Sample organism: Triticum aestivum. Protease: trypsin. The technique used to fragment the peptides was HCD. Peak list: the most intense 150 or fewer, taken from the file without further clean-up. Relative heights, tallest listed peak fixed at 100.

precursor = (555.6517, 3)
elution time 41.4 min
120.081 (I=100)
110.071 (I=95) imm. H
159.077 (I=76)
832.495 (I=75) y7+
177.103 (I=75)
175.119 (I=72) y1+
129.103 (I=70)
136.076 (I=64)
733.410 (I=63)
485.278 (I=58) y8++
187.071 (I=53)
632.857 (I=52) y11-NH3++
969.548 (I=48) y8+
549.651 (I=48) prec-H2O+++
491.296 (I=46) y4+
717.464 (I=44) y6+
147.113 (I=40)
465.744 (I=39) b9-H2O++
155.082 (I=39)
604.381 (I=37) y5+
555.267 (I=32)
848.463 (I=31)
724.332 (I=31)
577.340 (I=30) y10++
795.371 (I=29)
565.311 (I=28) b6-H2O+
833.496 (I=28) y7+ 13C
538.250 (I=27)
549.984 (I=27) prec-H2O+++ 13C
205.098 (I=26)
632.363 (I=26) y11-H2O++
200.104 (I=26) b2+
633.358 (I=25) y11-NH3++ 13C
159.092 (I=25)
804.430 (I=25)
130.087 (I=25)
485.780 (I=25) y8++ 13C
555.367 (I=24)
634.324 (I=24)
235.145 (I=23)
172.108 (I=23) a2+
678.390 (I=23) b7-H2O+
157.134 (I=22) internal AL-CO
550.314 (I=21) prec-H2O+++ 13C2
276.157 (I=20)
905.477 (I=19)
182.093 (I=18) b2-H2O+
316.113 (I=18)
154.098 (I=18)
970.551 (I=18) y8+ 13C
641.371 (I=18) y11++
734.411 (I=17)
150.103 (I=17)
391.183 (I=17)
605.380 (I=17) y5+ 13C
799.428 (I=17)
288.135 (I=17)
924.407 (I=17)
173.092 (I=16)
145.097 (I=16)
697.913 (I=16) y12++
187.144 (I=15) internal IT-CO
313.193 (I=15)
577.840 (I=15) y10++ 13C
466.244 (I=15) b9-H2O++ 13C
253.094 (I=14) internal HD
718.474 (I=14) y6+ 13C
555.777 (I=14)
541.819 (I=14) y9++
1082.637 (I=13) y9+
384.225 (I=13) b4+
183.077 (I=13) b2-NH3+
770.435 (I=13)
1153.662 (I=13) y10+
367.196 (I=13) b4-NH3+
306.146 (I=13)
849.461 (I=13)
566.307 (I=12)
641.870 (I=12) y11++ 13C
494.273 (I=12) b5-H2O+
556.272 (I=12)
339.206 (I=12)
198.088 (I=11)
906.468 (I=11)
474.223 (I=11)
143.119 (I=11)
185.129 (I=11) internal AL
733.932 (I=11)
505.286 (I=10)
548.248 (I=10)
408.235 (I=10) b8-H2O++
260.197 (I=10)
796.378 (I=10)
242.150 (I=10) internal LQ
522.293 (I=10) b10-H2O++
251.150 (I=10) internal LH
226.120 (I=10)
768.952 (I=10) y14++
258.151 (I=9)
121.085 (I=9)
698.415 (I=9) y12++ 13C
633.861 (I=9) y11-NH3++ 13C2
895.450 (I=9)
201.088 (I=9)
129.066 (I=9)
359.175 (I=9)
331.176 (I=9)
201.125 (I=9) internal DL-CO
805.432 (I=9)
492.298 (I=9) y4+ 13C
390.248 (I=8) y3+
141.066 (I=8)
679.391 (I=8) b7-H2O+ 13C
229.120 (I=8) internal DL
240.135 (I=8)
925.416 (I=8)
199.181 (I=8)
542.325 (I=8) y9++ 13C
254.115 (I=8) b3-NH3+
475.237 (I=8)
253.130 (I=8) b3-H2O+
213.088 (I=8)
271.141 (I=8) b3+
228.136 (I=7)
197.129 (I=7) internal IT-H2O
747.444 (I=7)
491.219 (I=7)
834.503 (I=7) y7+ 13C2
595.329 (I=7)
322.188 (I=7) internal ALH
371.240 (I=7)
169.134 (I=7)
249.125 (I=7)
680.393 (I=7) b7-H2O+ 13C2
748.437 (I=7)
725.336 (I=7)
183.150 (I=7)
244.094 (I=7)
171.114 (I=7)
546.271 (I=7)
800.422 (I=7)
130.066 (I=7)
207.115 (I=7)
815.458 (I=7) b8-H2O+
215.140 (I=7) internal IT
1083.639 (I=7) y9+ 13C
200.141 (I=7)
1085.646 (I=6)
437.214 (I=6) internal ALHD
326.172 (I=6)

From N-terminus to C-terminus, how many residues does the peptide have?
It contains 15 residues.

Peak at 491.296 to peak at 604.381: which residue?
The peaks are 113.085 apart, matching leucine or isoleucine (L/I) with residue mass 113.084.

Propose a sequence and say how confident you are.
#1 QAALQALHDLITSKR - 99%

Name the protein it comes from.
Eukaryotic translation initiation factor 3 subunit A (CFC21_033500, A0A9R1JKG7), residues 24 to 38; number of other genes with the same peptide: 3.